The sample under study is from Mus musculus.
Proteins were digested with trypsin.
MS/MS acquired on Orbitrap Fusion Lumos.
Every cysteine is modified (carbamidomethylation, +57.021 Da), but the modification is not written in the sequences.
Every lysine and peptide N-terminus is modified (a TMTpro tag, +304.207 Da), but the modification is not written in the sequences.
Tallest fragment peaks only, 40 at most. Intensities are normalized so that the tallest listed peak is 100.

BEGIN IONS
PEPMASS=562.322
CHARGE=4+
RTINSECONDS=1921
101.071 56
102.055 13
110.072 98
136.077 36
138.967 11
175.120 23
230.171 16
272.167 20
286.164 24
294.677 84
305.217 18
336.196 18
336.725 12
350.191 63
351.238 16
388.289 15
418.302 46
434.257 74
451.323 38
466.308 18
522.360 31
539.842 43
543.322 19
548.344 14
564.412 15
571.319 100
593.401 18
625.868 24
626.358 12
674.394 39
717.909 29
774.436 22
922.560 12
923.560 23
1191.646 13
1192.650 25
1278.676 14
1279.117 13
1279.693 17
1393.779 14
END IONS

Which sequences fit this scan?
EHQISPGDFPNLKR
P(correct): 0.99

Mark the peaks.
101.071 imm Q
102.055 imm E
110.072 imm H
175.120 y1+
286.164 b2++
305.217 whole tag
350.191 b3++
434.257 b1+
466.308 y5++
539.842 y6++
543.322 a2+
571.319 b2+
625.868 y8++
674.394 y9++
717.909 y10++

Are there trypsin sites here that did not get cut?
1, after K13.

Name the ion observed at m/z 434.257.
The m/z 434.257 peak is b1+, meaning the first residue (E), charge 1+.